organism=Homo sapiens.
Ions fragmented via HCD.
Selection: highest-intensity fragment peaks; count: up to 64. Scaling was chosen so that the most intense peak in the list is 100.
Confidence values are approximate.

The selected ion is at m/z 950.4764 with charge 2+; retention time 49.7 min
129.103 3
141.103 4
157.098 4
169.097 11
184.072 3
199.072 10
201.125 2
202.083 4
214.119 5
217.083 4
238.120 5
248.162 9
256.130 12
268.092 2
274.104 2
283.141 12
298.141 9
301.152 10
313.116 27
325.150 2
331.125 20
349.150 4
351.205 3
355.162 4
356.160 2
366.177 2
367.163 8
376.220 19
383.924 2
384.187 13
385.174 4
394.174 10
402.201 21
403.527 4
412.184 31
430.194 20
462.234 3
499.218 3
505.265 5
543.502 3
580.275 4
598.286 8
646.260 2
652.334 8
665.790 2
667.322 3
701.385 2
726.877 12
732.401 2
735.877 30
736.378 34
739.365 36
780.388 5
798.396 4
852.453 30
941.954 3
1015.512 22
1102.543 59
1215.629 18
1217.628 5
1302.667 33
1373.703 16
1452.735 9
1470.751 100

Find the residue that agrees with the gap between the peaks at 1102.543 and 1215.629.
Observed 113.086, residue mass 113.084, matched to leucine or isoleucine (L/I).

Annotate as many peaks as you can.
248.16  y2 +TK
376.22  y4 +GA
505.27  y5 +E
652.33  y6 +F
739.37  y7 +S
852.45  y8 +L
1015.51  y9 +Y
1102.54  y10 +S
1215.63  y11 +L
1302.67  y12 +S
1373.70  y13 +A
1470.75  y14 +P
735.88  y14++
157.10  b2 +VG
214.12  b3 +G
301.15  b4 +S
430.19  b5 +E
598.29  b7 +PA
798.40  b9 +SL
1452.74  y14-H2O
726.88  y14-H2O++
283.14  b4-H2O
412.18  b5-H2O
580.28  b7-H2O
780.39  b9-H2O
129.10  a2
402.20  a5
941.95  prec-NH3++
141.10  internal PA-CO
169.10  internal PA
184.07  internal GGS-H2O
199.07  internal SE-H2O
201.13  internal SL
202.08  internal GGS
217.08  internal SE
238.12  internal PAS-H2O
256.13  internal PAS
274.10  internal GSE
298.14  internal EPA
331.13  internal GGSE
385.17  internal SEPA
736.38  y14++ isotope

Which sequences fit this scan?
VGGSEPASLSYLSFEGATK
Chance of being right: 99%
Alternative assignments: none

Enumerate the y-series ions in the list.
y2, y4, y5, y6, y7, y8, y9, y10, y11, y12, y13 and y14.

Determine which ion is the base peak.
m/z 1470.751 corresponds to y14, i.e. the last 14 residues (PASLSYLSFEGATK), charge 1+.

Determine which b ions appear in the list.
b2, b3, b4, b5, b7 and b9.